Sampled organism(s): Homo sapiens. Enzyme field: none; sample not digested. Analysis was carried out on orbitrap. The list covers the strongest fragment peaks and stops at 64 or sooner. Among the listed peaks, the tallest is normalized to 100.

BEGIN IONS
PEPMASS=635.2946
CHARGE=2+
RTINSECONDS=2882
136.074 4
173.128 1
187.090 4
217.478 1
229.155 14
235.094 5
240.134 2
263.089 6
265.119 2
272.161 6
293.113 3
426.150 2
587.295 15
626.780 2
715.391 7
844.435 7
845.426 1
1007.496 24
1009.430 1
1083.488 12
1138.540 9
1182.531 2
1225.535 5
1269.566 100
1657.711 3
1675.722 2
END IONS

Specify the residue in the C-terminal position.
W, that is, tryptophan.

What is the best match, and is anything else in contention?
MMYEKPERW [99%]

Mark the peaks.
1007.496 y7; 587.295 y4; 1138.540 y8; 715.391 y5; 844.435 y6; 263.089 b2; 235.094 a2; 136.074 imm Y; 426.150 b3; 626.780 prec-NH3^2

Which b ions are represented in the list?
b2 and b3.